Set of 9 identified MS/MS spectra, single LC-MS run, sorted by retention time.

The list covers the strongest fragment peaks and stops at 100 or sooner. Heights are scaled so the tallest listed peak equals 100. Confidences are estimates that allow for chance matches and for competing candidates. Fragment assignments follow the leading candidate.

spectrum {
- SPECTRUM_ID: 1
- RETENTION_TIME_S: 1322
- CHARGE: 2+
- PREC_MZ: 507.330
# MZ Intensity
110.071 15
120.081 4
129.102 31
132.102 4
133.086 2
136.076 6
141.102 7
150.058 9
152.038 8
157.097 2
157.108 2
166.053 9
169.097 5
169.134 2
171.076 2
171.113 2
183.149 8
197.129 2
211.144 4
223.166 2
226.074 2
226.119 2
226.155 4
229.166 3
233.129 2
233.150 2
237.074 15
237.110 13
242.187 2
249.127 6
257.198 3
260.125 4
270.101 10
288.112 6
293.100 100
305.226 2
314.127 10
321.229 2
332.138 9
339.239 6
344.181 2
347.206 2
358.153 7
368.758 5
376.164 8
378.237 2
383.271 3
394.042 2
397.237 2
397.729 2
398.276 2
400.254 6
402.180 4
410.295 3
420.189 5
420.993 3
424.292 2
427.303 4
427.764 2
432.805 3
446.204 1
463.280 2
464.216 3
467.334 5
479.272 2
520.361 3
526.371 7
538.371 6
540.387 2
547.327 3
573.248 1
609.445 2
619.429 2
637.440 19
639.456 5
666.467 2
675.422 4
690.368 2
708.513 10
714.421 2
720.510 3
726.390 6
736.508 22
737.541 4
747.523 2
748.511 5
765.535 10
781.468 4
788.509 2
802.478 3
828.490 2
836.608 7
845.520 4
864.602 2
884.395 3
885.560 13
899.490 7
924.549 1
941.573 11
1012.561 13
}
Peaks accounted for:
* 150.058 = y1 +M
* 249.127 = y2 +V
* 547.327 = y5 +KAV
* 675.422 = y6 +K
* 788.509 = y7 +L
* 885.560 = y8 +P
* 226.155 = b2 +KP
* 339.239 = b3 +L
* 467.334 = b4 +K
* 666.467 = b6 +KA
* 765.535 = b7 +V
* 383.271 = b7^2
* 864.602 = b8 +V
* 432.805 = b8^2
* 321.229 = b3-18
* 747.523 = b7-18
* 748.511 = b7-17
* 424.292 = b8-17^2
* 737.541 = a7
* 836.608 = a8
Sequence: KPLKKAVVM (0.85)

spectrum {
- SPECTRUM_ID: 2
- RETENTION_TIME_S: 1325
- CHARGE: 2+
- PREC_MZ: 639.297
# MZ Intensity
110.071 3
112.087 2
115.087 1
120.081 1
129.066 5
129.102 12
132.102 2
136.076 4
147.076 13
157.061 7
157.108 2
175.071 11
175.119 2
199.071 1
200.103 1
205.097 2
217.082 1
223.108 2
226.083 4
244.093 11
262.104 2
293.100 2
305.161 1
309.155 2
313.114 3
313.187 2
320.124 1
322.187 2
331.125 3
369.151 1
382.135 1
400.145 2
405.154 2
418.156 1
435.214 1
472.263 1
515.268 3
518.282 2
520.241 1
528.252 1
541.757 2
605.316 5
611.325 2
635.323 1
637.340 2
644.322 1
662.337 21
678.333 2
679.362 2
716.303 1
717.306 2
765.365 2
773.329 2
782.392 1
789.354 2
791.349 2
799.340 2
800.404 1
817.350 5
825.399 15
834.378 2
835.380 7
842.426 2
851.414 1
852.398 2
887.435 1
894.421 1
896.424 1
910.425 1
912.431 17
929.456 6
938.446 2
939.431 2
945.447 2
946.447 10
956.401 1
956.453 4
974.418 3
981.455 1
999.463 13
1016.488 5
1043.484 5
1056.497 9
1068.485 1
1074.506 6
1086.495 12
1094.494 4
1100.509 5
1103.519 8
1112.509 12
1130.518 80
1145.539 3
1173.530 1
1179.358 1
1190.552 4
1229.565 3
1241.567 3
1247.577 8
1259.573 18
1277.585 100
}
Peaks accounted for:
* 322.187 = y2 +RF
* 679.362 = y6
* 842.426 = y7 +Y
* 929.456 = y8 +S
* 1016.488 = y9 +S
* 1103.519 = y10 +S
* 1190.552 = y11 +S
* 175.071 = b2 +SS
* 262.104 = b3 +S
* 956.401 = b10
* 1112.509 = b11 +R
* 305.161 = y2-17
* 518.282 = y4-17
* 605.316 = y5-17
* 662.337 = y6-17
* 825.399 = y7-17
* 912.431 = y8-17
* 999.463 = y9-17
* 1086.495 = y10-17
* 1173.530 = y11-17
* 157.061 = b2-18
* 244.093 = b3-18
* 331.125 = b4-18
* 418.156 = b5-18
* 1094.494 = b11-18
* 147.076 = a2
* 1277.585 = precursor
* 112.087 = immonium R-17
* 120.081 = immonium F
* 136.076 = immonium Y
Sequence: SSSSSYGSGRRF (0.99)

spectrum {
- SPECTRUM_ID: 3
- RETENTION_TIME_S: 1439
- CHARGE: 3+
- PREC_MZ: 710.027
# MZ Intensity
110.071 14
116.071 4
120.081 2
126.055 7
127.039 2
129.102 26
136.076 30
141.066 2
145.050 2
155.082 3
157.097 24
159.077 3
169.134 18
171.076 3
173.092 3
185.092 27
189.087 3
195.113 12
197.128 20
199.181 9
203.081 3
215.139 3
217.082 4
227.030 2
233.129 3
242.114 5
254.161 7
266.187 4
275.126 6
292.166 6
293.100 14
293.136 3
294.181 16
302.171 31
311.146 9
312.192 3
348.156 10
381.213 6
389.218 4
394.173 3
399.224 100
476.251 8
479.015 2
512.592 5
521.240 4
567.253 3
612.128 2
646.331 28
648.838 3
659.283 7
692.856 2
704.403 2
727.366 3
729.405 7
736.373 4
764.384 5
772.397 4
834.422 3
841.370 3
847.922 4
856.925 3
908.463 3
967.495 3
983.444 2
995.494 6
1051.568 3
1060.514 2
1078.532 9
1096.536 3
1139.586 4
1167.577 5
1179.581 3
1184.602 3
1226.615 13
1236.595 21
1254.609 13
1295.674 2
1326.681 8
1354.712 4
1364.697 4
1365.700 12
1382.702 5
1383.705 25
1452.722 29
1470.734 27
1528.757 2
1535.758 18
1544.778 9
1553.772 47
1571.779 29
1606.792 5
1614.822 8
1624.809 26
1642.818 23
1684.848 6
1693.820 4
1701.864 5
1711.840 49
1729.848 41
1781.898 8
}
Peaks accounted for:
* 302.171 = y3 +PVS
* 399.224 = y4 +P
* 185.092 = b2 +SP
* 348.156 = b3 +Y
* 476.251 = b4 +K
* 729.405 = b6 +PR
* 1051.568 = b9 +PPQ
* 1326.681 = b12 +SST
* 1383.705 = b13 +G
* 1470.734 = b14 +S
* 1571.779 = b15 +T
* 1642.818 = b16 +A
* 1729.848 = b17 +S
* 381.213 = y4-18
* 727.366 = y8-18
* 1365.700 = b13-18
* 1452.722 = b14-18
* 1553.772 = b15-18
* 1624.809 = b16-18
* 1711.840 = b17-18
* 157.097 = a2
* 1614.822 = a16
* 1701.864 = a17
* 141.066 = TG-18 internal
* 155.082 = TA-18 internal
* 159.077 = TG internal
* 169.134 = PV-28 internal
* 171.076 = ST-18 internal
* 173.092 = TA internal
* 189.087 = ST internal
* 195.113 = PP internal
* 197.128 = PV internal
* 254.161 = PR internal
* 292.166 = YK internal
* 294.181 = PPV internal
* 389.218 = PYK internal
* 136.076 = immonium Y
Sequence: SPYKPRPPQSSTGSTASPPVS (0.99)

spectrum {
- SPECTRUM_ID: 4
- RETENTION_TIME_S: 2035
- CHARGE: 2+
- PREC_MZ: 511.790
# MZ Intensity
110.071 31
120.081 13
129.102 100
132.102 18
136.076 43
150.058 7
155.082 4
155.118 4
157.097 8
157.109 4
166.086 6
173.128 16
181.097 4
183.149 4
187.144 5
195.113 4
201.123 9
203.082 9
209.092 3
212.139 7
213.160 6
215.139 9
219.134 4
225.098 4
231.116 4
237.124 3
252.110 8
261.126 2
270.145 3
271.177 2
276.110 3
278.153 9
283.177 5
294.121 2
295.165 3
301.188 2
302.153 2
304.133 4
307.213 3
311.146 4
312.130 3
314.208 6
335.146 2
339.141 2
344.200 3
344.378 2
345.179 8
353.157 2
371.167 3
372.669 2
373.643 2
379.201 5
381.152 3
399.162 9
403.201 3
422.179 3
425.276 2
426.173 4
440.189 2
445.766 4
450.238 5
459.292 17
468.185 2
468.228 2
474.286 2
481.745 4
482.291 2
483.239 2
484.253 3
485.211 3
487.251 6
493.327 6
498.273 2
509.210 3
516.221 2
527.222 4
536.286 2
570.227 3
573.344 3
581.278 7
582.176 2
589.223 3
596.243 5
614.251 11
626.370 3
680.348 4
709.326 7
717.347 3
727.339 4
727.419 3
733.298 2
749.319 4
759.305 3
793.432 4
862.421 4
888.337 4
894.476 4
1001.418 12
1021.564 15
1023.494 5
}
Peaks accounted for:
* 150.058 = y1 +M
* 278.153 = y2 +K
* 379.201 = y3 +T
* 450.238 = y4 +A
* 581.278 = y5 +M
* 680.348 = y6 +V
* 793.432 = y7 +I
* 894.476 = y8 +T
* 573.344 = b5
* 261.126 = y2-17
* 212.139 = b2-18
* 425.276 = b4-17
* 626.370 = b6-18
* 727.419 = b7-18
Sequence: KTIVMATKM (0.90)

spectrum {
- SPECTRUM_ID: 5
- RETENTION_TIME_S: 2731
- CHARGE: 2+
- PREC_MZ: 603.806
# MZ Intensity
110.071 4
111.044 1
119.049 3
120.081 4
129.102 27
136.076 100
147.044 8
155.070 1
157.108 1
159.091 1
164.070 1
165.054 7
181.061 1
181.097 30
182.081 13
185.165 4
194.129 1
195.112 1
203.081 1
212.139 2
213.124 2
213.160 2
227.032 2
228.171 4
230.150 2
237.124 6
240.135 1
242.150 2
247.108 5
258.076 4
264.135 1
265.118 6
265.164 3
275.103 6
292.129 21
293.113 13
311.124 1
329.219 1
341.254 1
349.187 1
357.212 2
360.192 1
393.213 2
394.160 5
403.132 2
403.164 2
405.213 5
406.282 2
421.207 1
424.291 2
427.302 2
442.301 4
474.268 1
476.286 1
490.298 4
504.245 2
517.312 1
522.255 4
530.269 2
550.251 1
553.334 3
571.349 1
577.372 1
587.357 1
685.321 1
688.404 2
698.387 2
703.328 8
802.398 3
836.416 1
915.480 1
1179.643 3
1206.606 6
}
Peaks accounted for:
* 182.081 = y1 +Y
* 311.124 = y2 +E
* 703.328 = y5 +KTY
* 802.398 = y6 +V
* 915.480 = y7 +L
* 292.129 = b2 +YQ
* 405.213 = b3 +L
* 164.070 = y1-18
* 293.113 = y2-18
* 685.321 = y5-18
* 275.103 = b2-17
* 264.135 = a2
* 1206.606 = precursor
* 185.165 = LV-28 internal
* 212.139 = KT-18 internal
* 213.160 = LV internal
* 228.171 = VK internal
* 230.150 = KT internal
* 237.124 = TY-28 internal
* 242.150 = QL internal
* 247.108 = TY-18 internal
* 265.118 = TY internal
* 329.219 = VKT internal
* 341.254 = LVK internal
* 393.213 = KTY internal
* 394.160 = TYE internal
* 442.301 = LVKT internal
* 522.255 = KTYE internal
* 136.076 = immonium Y
Sequence: YQLVKTYEY (0.99)

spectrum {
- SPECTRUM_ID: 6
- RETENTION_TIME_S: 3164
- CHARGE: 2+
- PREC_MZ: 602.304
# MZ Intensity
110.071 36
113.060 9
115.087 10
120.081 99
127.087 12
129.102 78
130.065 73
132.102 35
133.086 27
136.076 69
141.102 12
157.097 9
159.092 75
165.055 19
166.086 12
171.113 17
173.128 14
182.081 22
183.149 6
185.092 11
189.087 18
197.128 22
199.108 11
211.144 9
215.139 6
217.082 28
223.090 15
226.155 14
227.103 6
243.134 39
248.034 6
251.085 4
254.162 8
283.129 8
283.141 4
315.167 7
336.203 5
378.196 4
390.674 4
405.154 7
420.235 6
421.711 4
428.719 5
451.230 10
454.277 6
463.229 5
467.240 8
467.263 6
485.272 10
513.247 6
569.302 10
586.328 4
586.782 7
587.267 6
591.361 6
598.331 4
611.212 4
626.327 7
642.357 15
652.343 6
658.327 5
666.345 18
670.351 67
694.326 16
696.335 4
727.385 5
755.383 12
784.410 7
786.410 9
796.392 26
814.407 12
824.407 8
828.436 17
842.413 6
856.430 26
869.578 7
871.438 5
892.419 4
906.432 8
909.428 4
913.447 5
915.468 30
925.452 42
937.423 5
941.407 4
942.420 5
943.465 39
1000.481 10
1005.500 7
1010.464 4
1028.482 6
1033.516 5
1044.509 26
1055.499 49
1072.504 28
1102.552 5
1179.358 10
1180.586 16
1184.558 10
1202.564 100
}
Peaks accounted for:
* 132.102 = y1 +L
* 906.432 = y7
* 1005.500 = y8 +V
* 1102.552 = y9 +P
* 199.108 = b2 +TP
* 454.277 = b4 +VR
* 670.351 = b6 +SE
* 856.430 = b7 +W
* 428.719 = b7^2
* 943.465 = b8 +S
* 1072.504 = b9 +E
* 243.134 = y2-18
* 652.343 = b6-18
* 925.452 = b8-18
* 463.229 = b8-18^2
* 171.113 = a2
* 642.357 = a6
* 828.436 = a7
* 915.468 = a8
* 1044.509 = a9
* 569.302 = PVRSE internal
* 755.383 = PVRSEW internal
* 159.092 = immonium W
Sequence: TPVRSEWSEL (0.99)

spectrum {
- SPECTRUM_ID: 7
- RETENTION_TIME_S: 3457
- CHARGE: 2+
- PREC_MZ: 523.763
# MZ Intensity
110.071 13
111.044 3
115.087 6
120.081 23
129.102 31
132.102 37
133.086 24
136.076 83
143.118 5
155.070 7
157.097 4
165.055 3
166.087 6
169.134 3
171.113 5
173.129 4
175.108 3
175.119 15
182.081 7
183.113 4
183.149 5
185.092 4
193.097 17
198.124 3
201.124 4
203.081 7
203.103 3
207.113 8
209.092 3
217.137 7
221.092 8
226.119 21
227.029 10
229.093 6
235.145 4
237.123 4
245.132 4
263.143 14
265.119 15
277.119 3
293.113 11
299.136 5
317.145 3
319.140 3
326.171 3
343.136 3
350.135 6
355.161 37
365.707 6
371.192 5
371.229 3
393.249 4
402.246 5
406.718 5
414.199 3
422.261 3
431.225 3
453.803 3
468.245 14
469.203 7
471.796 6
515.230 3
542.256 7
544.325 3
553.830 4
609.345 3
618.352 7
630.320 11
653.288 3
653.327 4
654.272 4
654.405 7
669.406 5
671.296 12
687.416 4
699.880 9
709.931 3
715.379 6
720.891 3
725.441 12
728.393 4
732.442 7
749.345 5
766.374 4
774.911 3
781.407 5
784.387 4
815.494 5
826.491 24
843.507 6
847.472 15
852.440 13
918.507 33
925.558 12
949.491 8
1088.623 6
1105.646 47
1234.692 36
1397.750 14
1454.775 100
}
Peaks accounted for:
* 132.102 = y1 +L
* 263.143 = y2 +M
* 203.103 = b2 +TT
* 317.145 = b3 +N
* 414.199 = b4 +P
* 542.256 = b5 +Q
* 671.296 = b6 +E
* 784.387 = b7 +L
* 245.132 = y2-18
* 185.092 = b2-18
* 299.136 = b3-18
* 653.288 = b6-18
* 654.272 = b6-17
* 766.374 = b7-18
* 175.108 = a2
Sequence: TTNPQELML (0.90)

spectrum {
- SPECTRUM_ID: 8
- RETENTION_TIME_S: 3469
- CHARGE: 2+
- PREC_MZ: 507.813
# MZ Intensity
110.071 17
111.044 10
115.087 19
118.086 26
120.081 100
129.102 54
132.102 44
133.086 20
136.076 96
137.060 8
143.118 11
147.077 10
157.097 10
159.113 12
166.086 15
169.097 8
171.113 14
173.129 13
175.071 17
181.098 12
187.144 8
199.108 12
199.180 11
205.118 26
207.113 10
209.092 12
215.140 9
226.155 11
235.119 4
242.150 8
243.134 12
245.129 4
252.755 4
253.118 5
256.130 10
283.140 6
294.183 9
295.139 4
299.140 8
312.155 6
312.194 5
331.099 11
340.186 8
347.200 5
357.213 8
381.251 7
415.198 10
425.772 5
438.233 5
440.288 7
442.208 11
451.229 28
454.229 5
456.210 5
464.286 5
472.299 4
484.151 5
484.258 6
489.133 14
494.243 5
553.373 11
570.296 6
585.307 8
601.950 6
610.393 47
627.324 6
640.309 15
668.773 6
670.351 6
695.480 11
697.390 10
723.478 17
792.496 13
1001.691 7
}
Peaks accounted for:
* 118.086 = y1 +V
* 205.118 = y2 +S
* 226.155 = b2 +KP
* 440.288 = b4 +TI
* 553.373 = b5 +L
* 610.393 = b6 +G
* 723.478 = b7 +I
* 792.496 = b8-18
* 695.480 = a7
Sequence: KPTILGISSV (0.99)

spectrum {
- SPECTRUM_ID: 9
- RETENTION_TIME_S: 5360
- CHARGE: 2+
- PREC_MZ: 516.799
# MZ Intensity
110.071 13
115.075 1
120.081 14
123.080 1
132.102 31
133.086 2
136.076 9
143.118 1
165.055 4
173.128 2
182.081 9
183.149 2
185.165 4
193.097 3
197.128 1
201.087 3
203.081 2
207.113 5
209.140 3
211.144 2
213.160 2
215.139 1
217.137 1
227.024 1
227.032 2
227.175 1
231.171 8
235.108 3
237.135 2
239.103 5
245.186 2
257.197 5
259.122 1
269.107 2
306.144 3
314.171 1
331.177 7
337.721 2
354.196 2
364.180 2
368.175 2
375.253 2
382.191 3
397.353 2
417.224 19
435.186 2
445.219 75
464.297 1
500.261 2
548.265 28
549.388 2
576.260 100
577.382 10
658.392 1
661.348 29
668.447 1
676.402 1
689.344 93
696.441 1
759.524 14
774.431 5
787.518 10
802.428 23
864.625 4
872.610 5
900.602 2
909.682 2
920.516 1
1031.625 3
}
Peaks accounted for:
* 132.102 = y1 +L
* 231.171 = y2 +V
* 445.219 = b4
* 576.260 = b5 +M
* 689.344 = b6 +I
* 802.428 = b7 +L
* 213.160 = y2-18
* 417.224 = a4
* 548.265 = a5
* 661.348 = a6
* 774.431 = a7
* 197.128 = PV internal
* 209.140 = VH-28 internal
* 227.175 = IL internal
* 237.135 = VH internal
* 269.107 = HM internal
* 368.175 = VHM internal
* 382.191 = HMI internal
* 110.071 = immonium H
Sequence: (-17.03)-QPVHMILVL (0.98)

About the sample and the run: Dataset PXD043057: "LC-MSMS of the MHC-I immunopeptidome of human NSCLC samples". Sample origin: Homo sapiens. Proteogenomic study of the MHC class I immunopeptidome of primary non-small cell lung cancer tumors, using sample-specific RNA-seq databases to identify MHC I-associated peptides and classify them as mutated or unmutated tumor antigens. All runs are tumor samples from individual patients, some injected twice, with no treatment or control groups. Conditions of this sample: material: lung tumor tissue; clinical group: non-small cell lung carcinoma; extract: MHC class I immunoprecipitation (W6/32), eluted peptides. The peptides went into the measurement without being digested by a protease. Instrument = orbitrap.